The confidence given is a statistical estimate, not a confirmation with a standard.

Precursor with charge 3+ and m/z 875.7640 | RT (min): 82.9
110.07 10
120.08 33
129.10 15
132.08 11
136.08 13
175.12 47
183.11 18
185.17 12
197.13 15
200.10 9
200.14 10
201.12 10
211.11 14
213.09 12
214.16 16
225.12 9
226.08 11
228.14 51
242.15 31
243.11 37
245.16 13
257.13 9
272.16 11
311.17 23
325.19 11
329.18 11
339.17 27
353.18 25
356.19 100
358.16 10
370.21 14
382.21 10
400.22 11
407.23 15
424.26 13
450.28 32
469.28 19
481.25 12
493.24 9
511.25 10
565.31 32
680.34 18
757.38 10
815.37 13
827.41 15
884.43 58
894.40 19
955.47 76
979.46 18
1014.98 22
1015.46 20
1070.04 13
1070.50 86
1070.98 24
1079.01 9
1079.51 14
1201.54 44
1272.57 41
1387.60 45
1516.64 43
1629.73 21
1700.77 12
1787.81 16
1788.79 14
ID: LNQLQAGLSALEDAMDAGFDDFKR, 90%
Elemental formula: C113H177N31O39S
Precursor mass error: +6.1 ppm
Backbone bonds with an ion: 20 of 23
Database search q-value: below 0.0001
Precursor neutral mass: 2624.270 Da
Order not fixed by the main ion series: L1-N2, G7-L8, F22-K23
Labelled peaks: 120.08 immonium F | 175.12 y1 | 183.11 int(LS-18) | 200.10 int(QA) | 200.14 a2 | 201.12 int(LS) | 211.11 b2-17 | 214.16 int(QL-28) | 228.14 b2 | 242.15 int(QL) | 243.11 int(NQ) | 257.13 int(QAG) | 272.16 int(LSA) | 329.18 int(AGLS) | 339.17 b3-17 | 356.19 b3 | 370.21 int(QLQ) | 450.28 y3 | 469.28 b4 | 565.31 y4 | 680.34 y5 | 815.37 y14^2 | 827.41 y6 | 884.43 y7 | 894.40 y16^2 | 955.47 y8 | 979.46 y18^2 | 1014.98 y19^2 | 1070.50 y9 | 1079.01 y20^2 | 1079.51 y20^2 M+1 | 1201.54 y10 | 1272.57 y11 | 1387.60 y12 | 1516.64 y13 | 1629.73 y14 | 1700.77 y15 | 1787.81 y16

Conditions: Peptides were generated by digestion with trypsin. Tandem mass spectra were obtained by HCD.